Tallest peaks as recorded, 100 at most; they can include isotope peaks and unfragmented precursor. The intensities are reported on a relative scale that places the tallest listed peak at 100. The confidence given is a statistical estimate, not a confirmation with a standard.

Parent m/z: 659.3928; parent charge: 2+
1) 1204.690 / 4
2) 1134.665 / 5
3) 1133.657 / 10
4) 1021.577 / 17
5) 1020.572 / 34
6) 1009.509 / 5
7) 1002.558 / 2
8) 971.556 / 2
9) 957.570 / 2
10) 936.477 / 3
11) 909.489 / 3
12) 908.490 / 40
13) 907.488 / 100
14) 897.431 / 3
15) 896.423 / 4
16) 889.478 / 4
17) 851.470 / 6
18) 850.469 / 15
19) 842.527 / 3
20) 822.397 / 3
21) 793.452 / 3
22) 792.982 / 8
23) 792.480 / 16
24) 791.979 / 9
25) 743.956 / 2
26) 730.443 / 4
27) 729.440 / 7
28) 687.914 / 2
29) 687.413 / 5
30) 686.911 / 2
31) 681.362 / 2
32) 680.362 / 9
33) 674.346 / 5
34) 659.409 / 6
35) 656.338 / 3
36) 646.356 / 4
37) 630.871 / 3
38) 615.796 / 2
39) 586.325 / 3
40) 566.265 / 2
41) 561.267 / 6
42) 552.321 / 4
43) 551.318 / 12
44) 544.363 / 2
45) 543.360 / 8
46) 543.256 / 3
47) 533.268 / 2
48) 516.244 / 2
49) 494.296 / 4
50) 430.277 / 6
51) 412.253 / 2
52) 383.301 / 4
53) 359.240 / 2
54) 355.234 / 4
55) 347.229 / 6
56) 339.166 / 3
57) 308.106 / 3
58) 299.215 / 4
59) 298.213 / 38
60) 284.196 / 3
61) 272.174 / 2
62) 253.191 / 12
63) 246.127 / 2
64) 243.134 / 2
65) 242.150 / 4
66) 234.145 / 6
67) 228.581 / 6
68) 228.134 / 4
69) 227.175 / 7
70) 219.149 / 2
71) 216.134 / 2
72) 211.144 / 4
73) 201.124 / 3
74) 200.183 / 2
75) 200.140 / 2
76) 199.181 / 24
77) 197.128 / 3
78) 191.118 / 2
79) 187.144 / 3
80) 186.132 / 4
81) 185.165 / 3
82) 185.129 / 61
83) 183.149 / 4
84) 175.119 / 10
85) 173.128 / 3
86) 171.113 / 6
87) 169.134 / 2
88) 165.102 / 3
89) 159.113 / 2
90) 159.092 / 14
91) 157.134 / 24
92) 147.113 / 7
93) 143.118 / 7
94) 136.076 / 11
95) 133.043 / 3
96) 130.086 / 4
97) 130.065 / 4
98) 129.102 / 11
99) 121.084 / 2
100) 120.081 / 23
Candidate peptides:
1. LALIGGLEGFLSK, 0.99
Chemical formula: C62H104N14O17; Share of listed intensity explained: 69%; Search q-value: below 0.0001; Stretches of unproven order: none
Ion assignments: immonium F at 120.081, immonium F isotope at 121.084, y_1-H2O at 129.102, y_1-NH3 at 130.086, IG-CO internal at 143.118, y_1 at 147.113, a_2 at 157.134, IG internal at 171.113, LS-CO internal at 173.128, b_2 at 185.129, b_2 isotope at 186.132, LI-CO internal at 199.181, LI-CO internal isotope at 200.183, LS internal at 201.124, y_2-H2O at 216.134, LI internal at 227.175, IGG internal at 228.134, y_2 at 234.145, LE internal at 243.134, LIG internal at 284.196, b_3 at 298.213, b_3 isotope at 299.215, y_3 at 347.229, ALIG internal at 355.234, y_4 at 494.296, y_5 at 551.318, y_5 isotope at 552.321, y_6 at 680.362, y_6 isotope at 681.362, y_7 at 793.452, y_8 at 850.469, y_8 isotope at 851.470, y_9-H2O at 889.478, y_9 at 907.488, y_9 isotope at 908.490, y_9 2nd isotope at 909.489, b_10 at 971.556, y_10-H2O at 1002.558, y_10 at 1020.572, y_10 isotope at 1021.577, y_11 at 1133.657, y_11 isotope at 1134.665, y_12 at 1204.690

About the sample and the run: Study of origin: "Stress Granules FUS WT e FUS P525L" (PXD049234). The sample was obtained from Homo sapiens. Recorded for this sample: material: stress granule immunoprecipitate; genotype: FUS P525L; treatment: anti-GFP pull-down (GFP-G3BP1); stress: sodium arsenite 0.5 mM. Digestion of the proteins employed trypsin. These are HCD spectra acquired on Orbitrap Exploris 480.